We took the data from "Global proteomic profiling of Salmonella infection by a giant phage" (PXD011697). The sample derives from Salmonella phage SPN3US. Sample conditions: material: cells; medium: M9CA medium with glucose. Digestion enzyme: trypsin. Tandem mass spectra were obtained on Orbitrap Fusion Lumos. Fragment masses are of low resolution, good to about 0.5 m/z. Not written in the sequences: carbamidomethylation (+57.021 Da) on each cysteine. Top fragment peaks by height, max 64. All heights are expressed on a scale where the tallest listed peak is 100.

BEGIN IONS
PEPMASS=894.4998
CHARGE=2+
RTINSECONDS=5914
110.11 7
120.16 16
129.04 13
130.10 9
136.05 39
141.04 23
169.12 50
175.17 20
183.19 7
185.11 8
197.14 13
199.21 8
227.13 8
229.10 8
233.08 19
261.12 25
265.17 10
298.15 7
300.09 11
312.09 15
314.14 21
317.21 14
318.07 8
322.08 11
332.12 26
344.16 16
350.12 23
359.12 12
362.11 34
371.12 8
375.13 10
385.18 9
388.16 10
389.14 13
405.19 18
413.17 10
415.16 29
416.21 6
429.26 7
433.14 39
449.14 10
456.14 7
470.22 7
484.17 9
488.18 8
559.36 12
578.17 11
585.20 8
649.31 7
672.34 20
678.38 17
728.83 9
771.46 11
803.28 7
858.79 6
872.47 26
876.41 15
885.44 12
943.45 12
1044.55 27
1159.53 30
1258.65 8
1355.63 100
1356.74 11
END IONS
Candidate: APYTPVDTATVLALLSR
Reliability: 0.99
Runners-up: none
Modifications: none | Chemical formula: C81H134N20O25 | Calculated mass: 1786.9829 Da | Error: +1.2 ppm | Backbone bonds with an ion: 15 of 16 | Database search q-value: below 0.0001 | Observed mass: 1786.985 Da
Peak assignments: {"y13": 1355.63, "b2": 169.12, "b4": 433.14, "immonium Y": 136.05, "y11": 1159.53, "b4-H2O": 415.16, "y10": 1044.55, "b3": 332.12, "y8": 872.47, "a2": 141.04, "b3-H2O": 314.14, "y1": 175.17, "y6": 672.34, "a4": 405.19, "y13++": 678.38, "y9": 943.45, "precursor-H2O++": 885.44, "y5": 559.36, "y7": 771.46, "y13 iso1": 1356.74, "y3": 375.13, "y14++": 728.83, "y4": 488.18, "y12": 1258.65, "y4-H2O": 470.22, "b4-H2O iso1": 416.21, "y16++": 858.79}